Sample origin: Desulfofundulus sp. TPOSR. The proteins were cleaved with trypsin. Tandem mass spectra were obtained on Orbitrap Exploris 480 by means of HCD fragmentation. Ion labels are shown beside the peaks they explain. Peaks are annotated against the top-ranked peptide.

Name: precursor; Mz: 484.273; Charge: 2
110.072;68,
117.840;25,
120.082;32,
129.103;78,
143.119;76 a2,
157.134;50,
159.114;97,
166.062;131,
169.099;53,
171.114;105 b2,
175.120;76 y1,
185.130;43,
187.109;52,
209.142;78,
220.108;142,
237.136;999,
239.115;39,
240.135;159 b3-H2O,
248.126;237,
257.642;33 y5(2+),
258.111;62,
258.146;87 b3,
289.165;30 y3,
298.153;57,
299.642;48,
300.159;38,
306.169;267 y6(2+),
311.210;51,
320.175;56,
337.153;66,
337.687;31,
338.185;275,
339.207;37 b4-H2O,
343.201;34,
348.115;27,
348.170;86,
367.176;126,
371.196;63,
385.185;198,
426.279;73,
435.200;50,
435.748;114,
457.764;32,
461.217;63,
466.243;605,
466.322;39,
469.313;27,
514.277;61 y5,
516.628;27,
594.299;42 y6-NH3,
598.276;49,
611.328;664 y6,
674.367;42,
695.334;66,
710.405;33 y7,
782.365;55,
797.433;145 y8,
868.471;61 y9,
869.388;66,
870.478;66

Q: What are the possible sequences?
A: VASVPPQGGR
Probability correct: 99%

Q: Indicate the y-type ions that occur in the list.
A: y1, y3, y5, y6, y7, y8 and y9.

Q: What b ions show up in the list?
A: b2 and b3.

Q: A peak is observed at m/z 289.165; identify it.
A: The signal at m/z 289.165 corresponds to y3, namely the last 3 residues (GGR), charge 1+.

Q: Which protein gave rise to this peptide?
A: ATP-dependent Clp protease ATP-binding subunit ClpX (clpX, A0A6N7ILM1, Desulfofundulus thermobenzoicus), residues 213 to 222; number of other genes with the same peptide: 1.